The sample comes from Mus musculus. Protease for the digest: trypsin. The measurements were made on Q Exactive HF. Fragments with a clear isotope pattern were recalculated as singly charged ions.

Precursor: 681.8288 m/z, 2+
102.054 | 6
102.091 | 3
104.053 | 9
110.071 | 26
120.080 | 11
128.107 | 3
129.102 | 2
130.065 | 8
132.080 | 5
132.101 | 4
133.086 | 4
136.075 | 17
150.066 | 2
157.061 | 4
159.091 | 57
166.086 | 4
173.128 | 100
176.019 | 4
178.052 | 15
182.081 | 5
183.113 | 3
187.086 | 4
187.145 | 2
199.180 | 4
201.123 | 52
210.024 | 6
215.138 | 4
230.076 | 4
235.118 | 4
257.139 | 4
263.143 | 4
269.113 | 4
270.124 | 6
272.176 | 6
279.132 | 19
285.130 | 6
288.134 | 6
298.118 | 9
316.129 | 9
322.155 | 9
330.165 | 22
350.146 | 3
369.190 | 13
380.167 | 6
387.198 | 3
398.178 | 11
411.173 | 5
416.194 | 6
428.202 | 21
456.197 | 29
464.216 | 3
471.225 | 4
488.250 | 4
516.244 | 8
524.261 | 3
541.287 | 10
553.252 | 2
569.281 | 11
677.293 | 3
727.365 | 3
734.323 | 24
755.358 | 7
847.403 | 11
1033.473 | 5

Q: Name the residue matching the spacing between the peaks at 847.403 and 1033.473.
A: They sit 186.070 apart, and that matches tryptophan (W) (residue mass 186.079).

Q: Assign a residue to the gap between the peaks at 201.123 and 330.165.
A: Here the gap is 129.042, a match for glutamate (E) with its residue mass of 129.043.

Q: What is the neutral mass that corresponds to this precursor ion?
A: Neutral mass: 1361.643 Da; formula: (m/z − 1.00728) × 2.

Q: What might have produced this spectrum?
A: {"SLEWIGNFHPY": 0.99}

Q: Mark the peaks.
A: 102.05 immonium E | 110.07 immonium H | 120.08 immonium F | 136.08 immonium Y | 159.09 immonium W | 173.13 a2 | 182.08 y1 | 183.11 b2-H2O | 201.12 b2 | 235.12 internal HP | 279.13 y2 | 288.13 internal EW-CO | 298.12 internal EW-H2O | 316.13 internal EW | 330.17 b3 | 398.18 y3-H2O | 416.19 y3 | 456.20 internal GNFH | 488.25 a4 | 516.24 b4 | 677.29 y5 | 734.32 y6 | 847.40 y7 | 1033.47 y8

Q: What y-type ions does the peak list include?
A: y1, y2, y3, y5, y6, y7 and y8.

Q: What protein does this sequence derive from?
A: Immunoglobulin heavy variable 1-47 (Ighv1-47, A0A0A6YY41), residues 63 to 73; number of other genes with the same peptide: 6.